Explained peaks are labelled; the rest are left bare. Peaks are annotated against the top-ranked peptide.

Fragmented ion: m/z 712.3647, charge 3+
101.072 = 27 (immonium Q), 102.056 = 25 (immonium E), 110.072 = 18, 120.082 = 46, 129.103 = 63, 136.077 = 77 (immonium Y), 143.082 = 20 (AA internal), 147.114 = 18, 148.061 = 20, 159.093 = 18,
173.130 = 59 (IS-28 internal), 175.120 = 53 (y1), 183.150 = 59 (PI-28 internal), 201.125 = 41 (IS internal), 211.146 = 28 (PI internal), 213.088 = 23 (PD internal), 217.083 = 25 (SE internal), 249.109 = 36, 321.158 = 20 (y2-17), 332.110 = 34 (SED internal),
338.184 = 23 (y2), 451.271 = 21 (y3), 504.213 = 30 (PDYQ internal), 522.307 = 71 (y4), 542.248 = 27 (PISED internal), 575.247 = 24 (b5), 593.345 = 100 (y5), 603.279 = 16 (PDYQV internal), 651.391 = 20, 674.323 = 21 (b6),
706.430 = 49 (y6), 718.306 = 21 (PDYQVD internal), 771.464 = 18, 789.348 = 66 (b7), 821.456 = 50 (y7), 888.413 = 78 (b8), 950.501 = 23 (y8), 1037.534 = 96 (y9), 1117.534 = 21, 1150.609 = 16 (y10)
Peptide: APDYQVDVPISEDLAALYR (confidence 0.99)
Molecular formula: C96H147N23O32
Calculated mass: 2134.0582 Da
Error: +6.6 ppm
Explained intensity: 81%
Backbone bonds with an ion: 14 of 18
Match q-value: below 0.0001
From protein: Peroxisomal hydratase-dehydrogenase-epimerase (FOX2, A0A1D8PJ13)
Location: 786-804
Organism: Candida albicans
Order taken from the database: A1-Q5

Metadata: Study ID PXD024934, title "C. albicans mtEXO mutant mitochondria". The sample is from Candida albicans. Sample conditions: material: isolated mitochondria; extract: FASP trypsin digest. Proteolytic enzyme: trypsin. Instrument: LTQ Orbitrap Elite, HCD.